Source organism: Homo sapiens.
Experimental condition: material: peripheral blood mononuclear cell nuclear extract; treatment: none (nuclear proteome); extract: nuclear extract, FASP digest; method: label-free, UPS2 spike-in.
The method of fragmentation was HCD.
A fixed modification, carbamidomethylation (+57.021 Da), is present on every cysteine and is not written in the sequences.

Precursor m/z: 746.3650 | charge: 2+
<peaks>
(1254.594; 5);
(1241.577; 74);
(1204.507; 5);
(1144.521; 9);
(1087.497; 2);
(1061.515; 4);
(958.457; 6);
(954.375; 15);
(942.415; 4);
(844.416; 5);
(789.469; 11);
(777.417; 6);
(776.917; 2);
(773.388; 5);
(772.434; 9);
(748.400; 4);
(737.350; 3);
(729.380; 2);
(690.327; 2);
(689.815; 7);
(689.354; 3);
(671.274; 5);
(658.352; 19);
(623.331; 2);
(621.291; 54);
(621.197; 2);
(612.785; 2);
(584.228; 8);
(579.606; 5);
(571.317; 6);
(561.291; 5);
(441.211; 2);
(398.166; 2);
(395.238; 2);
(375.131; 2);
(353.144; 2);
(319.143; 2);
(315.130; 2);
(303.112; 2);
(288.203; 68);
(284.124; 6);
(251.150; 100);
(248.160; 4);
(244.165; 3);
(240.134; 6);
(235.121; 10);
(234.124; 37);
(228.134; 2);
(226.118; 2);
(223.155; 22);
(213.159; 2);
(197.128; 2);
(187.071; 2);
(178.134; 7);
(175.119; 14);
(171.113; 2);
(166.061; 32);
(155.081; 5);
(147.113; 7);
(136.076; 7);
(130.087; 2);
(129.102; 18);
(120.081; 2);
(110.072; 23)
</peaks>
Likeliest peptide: LHPGENADSPADIR
Confidence: very strong, 99%
Modified residues: none
Molecular formula: C62H98N20O23
From protein: Transcription factor Sp3 (SP3, Q02447)
Position in protein: 536-549
Species: Homo sapiens
Observed mass: 1490.715 Da
Residues whose order the peaks leave open: A7-D8, P10-D12
Interpreted peaks:
175.119: y1
288.203: y2
571.317: y5
658.352: y6
844.416: y8
958.457: y9
1087.497: y10
1144.521: y11
1241.577: y12
621.291: y12^2
689.815: y13^2
251.150: b2
223.155: a2
155.081: internal PG
187.071: internal GE
235.121: internal HP
284.124: internal PGE
315.130: internal ENA
398.166: internal PGEN
584.228: internal PGENAD
110.072: immonium H